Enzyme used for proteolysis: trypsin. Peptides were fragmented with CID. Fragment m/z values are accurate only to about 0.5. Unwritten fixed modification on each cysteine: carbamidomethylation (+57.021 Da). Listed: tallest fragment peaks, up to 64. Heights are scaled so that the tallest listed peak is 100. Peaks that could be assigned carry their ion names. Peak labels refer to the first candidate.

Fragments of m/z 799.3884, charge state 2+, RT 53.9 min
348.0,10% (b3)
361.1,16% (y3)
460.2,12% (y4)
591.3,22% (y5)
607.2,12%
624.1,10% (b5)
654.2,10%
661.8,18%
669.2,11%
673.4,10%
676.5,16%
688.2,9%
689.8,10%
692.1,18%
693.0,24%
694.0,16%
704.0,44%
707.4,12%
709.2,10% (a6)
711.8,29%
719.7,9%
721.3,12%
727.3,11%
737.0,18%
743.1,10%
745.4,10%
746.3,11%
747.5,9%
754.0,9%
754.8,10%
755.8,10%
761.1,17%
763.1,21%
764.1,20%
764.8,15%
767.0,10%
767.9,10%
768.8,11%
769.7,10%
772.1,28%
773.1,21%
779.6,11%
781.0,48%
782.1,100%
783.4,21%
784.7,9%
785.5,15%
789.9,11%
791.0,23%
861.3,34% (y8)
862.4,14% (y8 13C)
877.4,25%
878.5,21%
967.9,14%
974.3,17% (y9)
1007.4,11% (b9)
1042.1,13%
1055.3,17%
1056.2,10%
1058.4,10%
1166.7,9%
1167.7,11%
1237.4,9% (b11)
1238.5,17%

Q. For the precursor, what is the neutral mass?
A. 1596.762 Da, obtained as 2 × (m/z − 1.00728).

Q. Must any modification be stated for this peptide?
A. Yes, this peptide carries oxidation on M5.

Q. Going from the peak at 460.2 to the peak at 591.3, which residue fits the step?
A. The gap is 131.1, which matches methionine (M), residue mass 131.0.

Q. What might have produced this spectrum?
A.
#1 IYAEM(ox)IGNVMVDAR 98%